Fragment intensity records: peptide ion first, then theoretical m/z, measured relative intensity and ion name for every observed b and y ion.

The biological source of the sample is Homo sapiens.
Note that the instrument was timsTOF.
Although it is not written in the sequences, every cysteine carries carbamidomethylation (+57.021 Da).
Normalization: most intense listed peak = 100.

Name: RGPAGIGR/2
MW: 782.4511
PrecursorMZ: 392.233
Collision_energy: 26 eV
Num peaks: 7
402.25 42 y(4)
439.24 24 b(5)
473.28 27 y(5)
552.33 19 b(6)
570.34 35 y(6)
609.35 100 b(7)
627.36 65 y(7)

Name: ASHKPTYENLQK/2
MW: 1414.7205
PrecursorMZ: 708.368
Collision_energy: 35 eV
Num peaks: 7
296.14 100 b(3)
424.23 77 b(4)
631.34 77 y(5)
992.50 66 y(8)
1028.48 41 b(9)
1141.56 40 b(10)
1269.62 32 b(11)

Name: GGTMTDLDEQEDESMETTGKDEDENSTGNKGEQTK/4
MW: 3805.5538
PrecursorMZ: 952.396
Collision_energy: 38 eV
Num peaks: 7
448.19 40 b(5)
563.21 65 b(6)
646.81 100 y(12)++
676.30 48 b(7)
920.37 15 b(9)
969.44 38 y(18)++
1163.57 21 y(11)

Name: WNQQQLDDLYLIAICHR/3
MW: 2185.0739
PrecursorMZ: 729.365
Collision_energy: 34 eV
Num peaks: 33
301.13 33 b(2)
312.18 22 y(2)
328.67 32 y(5)++
385.21 20 y(6)++
429.19 26 b(3)
441.75 19 y(7)++
472.21 50 y(3)
523.28 62 y(8)++
557.25 28 b(4)
579.83 21 y(9)++
585.29 60 y(4)
637.34 21 y(10)++
656.33 100 y(5)
685.31 35 b(5)
694.85 10 y(11)++
751.40 19 y(12)++
769.41 92 y(6)
798.39 15 b(6)
815.42 27 y(13)++
879.45 19 y(14)++
882.50 48 y(7)
913.42 8 b(7)
943.48 20 y(15)++
1000.50 26 y(16)++
1006.49 12 b(16)++
1028.44 27 b(8)
1045.56 17 y(8)
1141.53 11 b(9)
1158.65 15 y(9)
1273.67 11 y(10)
1304.59 7 b(10)
1388.70 14 y(11)
1417.67 13 b(11)

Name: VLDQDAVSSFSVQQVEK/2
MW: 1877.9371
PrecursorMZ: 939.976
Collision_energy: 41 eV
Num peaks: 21
328.19 80 b(3)
375.22 46 y(3)
456.25 45 b(4)
503.28 57 y(4)
571.27 72 b(5)
631.34 88 y(5)
642.31 100 b(6)
730.41 31 y(6)
741.38 37 b(7)
817.44 97 y(7)
828.41 50 b(8)
915.44 50 b(9)
964.51 31 y(8)
1051.54 34 y(9)
1062.51 88 b(10)
1138.57 50 y(10)
1237.64 33 y(11)
1248.61 71 b(12)
1308.68 36 y(12)
1423.71 35 y(13)
1551.76 50 y(14)

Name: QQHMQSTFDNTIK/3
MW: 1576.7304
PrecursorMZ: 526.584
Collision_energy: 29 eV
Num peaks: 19
260.20 18 y(2)
361.24 35 y(3)
369.20 35 y(6)++
394.18 33 b(3)
463.23 31 y(8)++
475.29 36 y(4)
525.22 56 b(4)
527.26 28 y(9)++
552.23 69 b(9)++
590.31 100 y(5)
609.25 23 b(10)++
653.28 35 b(5)
725.34 30 y(12)++
737.38 33 y(6)
740.31 38 b(6)
838.43 27 y(7)
841.36 21 b(7)
925.46 34 y(8)
1053.52 16 y(9)

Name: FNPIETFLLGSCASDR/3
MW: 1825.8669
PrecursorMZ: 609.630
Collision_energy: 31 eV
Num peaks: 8
448.22 59 y(4)
472.26 74 b(4)
608.25 60 y(5)
695.28 100 y(6)
702.35 35 b(6)
752.30 76 y(7)
865.38 26 y(8)
978.47 61 y(9)

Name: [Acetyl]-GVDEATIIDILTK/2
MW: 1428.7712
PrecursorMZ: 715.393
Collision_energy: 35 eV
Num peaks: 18
248.16 83 y(2)
314.13 40 b(3)
443.18 48 b(4)
474.33 100 y(4)
514.21 34 b(5)
589.36 74 y(5)
615.26 48 b(6)
702.44 50 y(6)
728.35 69 b(7)
815.52 87 y(7)
841.43 26 b(8)
916.57 44 y(8)
956.46 31 b(9)
987.61 26 y(9)
1069.54 25 b(10)
1116.65 64 y(10)
1182.63 35 b(11)
1231.68 63 y(11)

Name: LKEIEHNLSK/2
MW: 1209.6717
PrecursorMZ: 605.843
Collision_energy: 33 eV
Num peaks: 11
242.19 48 b(2)
347.23 44 y(3)
371.23 45 b(3)
461.27 100 y(4)
484.31 28 b(4)
598.33 84 y(5)
727.37 54 y(6)
840.46 34 y(7)
864.46 82 b(7)
969.50 20 y(8)
977.54 35 b(8)

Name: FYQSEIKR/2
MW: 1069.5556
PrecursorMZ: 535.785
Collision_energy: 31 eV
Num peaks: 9
303.21 60 y(2)
311.14 53 b(2)
416.30 42 y(3)
439.20 31 b(3)
545.34 21 y(4)
632.37 100 y(5)
655.27 16 b(5)
760.43 58 y(6)
923.49 29 y(7)

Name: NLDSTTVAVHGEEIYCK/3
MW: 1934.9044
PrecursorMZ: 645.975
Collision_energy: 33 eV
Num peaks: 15
307.14 46 y(2)
518.23 41 y(8)++
583.29 95 y(4)
603.28 100 y(10)++
632.29 40 b(6)
703.34 98 y(12)++
712.33 54 y(5)
733.86 68 b(14)++
753.87 25 y(13)++
797.38 90 y(14)++
841.38 53 y(6)
854.90 80 y(15)++
898.40 63 y(7)
911.44 67 y(16)++
1035.46 80 y(8)